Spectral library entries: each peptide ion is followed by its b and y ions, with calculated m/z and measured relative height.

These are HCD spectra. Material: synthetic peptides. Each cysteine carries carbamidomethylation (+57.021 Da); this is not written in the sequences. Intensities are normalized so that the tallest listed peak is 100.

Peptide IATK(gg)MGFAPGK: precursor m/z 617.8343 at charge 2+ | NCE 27
147.113[15] y1
185.128[22] b2
204.134[13] y2
301.187[100] y3
372.224[23] y4
475.250[15] y8 2+
519.293[6] y5
525.774[79] y9 2+
528.314[11] b4
561.292[35] y10 2+
576.314[36] y6
659.354[11] b5
707.354[47] y7
863.444[14] b7
934.482[36] b8
949.492[20] y8
1050.540[46] y9
1121.577[17] y10

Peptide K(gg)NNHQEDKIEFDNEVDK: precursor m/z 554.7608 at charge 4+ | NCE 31
147.113[54] y1
262.140[97] y2
302.650[4] y5 2+
304.649[6] b4 2+
360.164[4] y6 2+
361.208[49] y3
368.678[8] b5 2+
433.698[17] y7 2+
471.231[4] b3
490.251[27] y4
490.713[8] b7 2+
536.918[10] y13 3+
538.250[7] b12 3+
554.760[89] y9 2+
582.604[19] y14 3+
604.294[70] y5
608.290[8] b4
611.302[9] b9 2+
618.809[34] y10 2+
620.618[21] y15 3+
658.633[54] y16 3+
675.823[6] b10 2+
676.322[30] y11 2+
719.321[66] y6
740.844[34] y12 2+
804.873[31] y13 2+
806.871[12] b12 2+
863.893[11] b13 2+
866.389[100] y7
873.402[10] y14 2+
928.414[13] b14 2+
930.424[8] y15 2+
987.445[12] y16 2+
995.432[75] y8
1108.516[26] y9

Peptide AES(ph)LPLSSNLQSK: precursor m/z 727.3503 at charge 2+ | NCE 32
147.113[3] y1
201.087[11] b2
234.145[6] y2
362.203[4] y3
368.085[8] b3
475.287[3] y4
487.269[17] y9 2+
589.330[4] y5
676.362[9] y6
763.394[24] y7
876.479[11] y8
973.531[100] y9
1086.615[2] y10

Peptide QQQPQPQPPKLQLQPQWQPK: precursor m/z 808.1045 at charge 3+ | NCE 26
244.166[19] y2
257.124[27] b2
372.224[3] y3
385.183[24] b3
392.211[5] y6 2+
482.236[5] b4
558.303[3] y4
610.294[5] b5
697.401[2] y11 2+
745.928[3] y12 2+
783.415[41] y6
794.454[97] y13 2+
835.406[7] b7
907.010[81] y15 2+
911.473[7] y7
971.039[3] y16 2+
1019.565[100] y17 2+
1024.557[7] y8
1083.595[10] y18 2+
1152.616[3] y9
1265.700[3] y10
1587.901[5] y13

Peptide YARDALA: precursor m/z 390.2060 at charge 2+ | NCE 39
203.139[7] y2
235.108[4] b2
253.622[10] b4 2+
391.209[12] b3
506.236[97] b4
545.304[11] y5
577.273[100] b5
616.341[18] y6
690.357[15] b6

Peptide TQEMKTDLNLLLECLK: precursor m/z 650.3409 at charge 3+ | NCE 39
147.113[25] y1
230.114[49] b2
260.197[22] y2
359.156[22] b3
420.228[58] y3
490.197[8] b4
531.250[21] b9 2+
549.270[49] y4
587.792[4] b10 2+
662.354[100] y5
719.339[4] b6
775.438[63] y6
834.366[14] b7
860.455[4] y14 2+
888.522[13] y7
947.450[10] b8
1002.565[8] y8
1061.493[15] b9
1230.676[5] y10
1331.724[5] y11

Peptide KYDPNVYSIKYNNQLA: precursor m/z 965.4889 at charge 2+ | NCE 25
407.193[100] b3
717.357[33] b6
800.394[8] b13 2+
850.442[25] y7
864.423[25] b14 2+
880.420[25] b7
920.965[50] b15 2+
1050.558[17] y9
1080.536[25] b9
1208.631[8] b10
1213.621[17] y10
1523.785[33] y13

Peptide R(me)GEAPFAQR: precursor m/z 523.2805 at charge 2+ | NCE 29
175.119[51] y1
263.143[8] b5 2+
303.178[3] y2
309.672[2] y5 2+
336.677[2] b6 2+
357.188[27] b3
372.195[11] b7 2+
428.225[100] b4
436.225[1] b8 2+
521.283[2] y4
618.336[18] y5
672.346[38] b6
689.373[25] y6
743.383[34] b7
818.416[7] y7
871.442[32] b8
875.437[30] y8

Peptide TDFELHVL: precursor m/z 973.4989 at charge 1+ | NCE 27
364.150[3] b3
368.229[44] y3
481.313[11] y4
493.193[20] b4
606.277[16] b5
743.336[100] b6
757.424[12] y6
842.404[84] b7

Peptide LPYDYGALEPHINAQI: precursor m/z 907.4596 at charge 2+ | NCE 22
211.144[14] b2
489.234[29] b4
652.298[29] b5
742.364[29] b13 2+
777.883[43] b14 2+
780.356[29] b7
792.436[86] y7
841.912[100] b15 2+
850.918[86] y15 2+
893.440[29] b8
921.479[29] y8
1022.483[43] b9
1034.563[14] y9
1162.621[29] y11